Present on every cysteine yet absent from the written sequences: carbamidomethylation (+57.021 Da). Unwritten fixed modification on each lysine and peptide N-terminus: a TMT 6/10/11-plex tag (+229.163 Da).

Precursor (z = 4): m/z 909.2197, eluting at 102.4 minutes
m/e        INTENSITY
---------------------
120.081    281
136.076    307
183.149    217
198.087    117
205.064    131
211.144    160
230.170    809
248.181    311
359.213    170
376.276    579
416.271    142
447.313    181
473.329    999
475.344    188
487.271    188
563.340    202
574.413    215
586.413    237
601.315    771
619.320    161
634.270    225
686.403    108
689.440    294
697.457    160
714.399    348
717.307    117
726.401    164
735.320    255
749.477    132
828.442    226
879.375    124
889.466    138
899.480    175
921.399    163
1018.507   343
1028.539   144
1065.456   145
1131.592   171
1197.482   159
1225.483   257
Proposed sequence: EGANINAQSQNGFTPLYM[Oxidation]AAQENHIDVVK
Estimated probability: 0.90
Modified residues: oxidation on M18 | Formula: C152[13C]8H251N41[15N]2O51S | Theoretical neutral mass: 3632.8299 Da | Explained intensity: 47% | Cleavages seen: 10 of 28 | Taxon: Mus musculus
Peak assignments: 230.170 (whole tag) | 601.315 (b4) | 376.276 (y1) | 714.399 (b5) | 136.076 (imm(Y)) | 689.440 (y4) | 120.081 (imm(F)) | 828.442 (b6) | 574.413 (y3) | 487.271 (b3) | 475.344 (y2) | 899.480 (b7) | 359.213 (b1) | 1028.539 (y16-H2O(2+)) | 686.403 (a5)
Probable second peptide in the scan: CEDTWSGCIM[Oxidation]GDTGYYLPK, 3+, precursor 909.76. Ions: 473.329 (y2) | 586.413 (y3) | 634.270 (b3) | 735.320 (b4) | 749.477 (y4) | 921.399 (b5) | 1065.456 (b7) | 1225.483 (b8)

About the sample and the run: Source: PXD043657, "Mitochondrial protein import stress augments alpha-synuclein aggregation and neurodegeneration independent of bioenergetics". The sample is from Mus musculus. Conditions of this sample: material: spinal cord, Triton X-100 insoluble fraction; extract: 0.5% Triton X-100 insoluble fraction. The peptides come from proteins digested with trypsin. Source instrument: Orbitrap Fusion Lumos.